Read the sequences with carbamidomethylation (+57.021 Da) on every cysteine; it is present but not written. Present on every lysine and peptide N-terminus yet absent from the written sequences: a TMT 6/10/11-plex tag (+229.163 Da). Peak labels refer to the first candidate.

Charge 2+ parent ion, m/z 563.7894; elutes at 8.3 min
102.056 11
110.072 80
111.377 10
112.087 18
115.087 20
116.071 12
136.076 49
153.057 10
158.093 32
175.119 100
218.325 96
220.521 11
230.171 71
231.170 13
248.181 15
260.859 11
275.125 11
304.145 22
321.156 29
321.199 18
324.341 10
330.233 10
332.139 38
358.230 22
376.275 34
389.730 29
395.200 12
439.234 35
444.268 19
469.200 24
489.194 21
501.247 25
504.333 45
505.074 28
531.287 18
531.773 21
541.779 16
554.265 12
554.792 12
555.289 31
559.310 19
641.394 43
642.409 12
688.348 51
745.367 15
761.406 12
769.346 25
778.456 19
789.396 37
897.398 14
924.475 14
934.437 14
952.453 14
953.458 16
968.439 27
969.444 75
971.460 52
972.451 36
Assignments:
102.056  immonium E
112.087  immonium R-NH3
136.076  immonium Y
158.093  y(1)-NH3
175.119  y(1)
230.171  intact tag
321.156  y(2)-NH3
330.233  a(1)
358.230  b(1)
439.234  y(3)
554.792  precursor-H2O²⁺
559.310  b(3)
688.348  b(4)
761.406  a(5)
769.346  y(6)
789.396  b(5)
934.437  b(6)-H2O
952.453  b(6)
953.458  b(6) isotope
Possible peptides: {"QSNETYR": "90%"}
Modified residues: only the fixed ones
Monoisotopic mass: 1125.5617 Da
Share of listed intensity explained: 36%
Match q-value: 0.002
Protein: RNA binding motif protein 6 (Rbm6, A0A8I6A326)
Taxon: Rattus norvegicus
Precursor neutral mass: 1125.564 Da
Order not shown by the fragments: S2-N3

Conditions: The sample is from Rattus norvegicus. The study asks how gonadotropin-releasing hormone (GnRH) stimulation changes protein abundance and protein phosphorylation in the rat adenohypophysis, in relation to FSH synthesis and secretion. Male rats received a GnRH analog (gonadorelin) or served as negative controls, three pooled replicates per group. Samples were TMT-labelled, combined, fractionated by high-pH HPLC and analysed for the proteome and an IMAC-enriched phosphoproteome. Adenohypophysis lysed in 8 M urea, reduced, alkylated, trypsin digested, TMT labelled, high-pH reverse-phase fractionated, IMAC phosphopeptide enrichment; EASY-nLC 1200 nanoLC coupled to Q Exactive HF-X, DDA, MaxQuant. Conditions of this sample: material: adenohypophysis; multiplexed conditions: negative control and GnRH (gonadorelin) treated. Proteins were cut into peptides with trypsin. Fragmentation by HCD.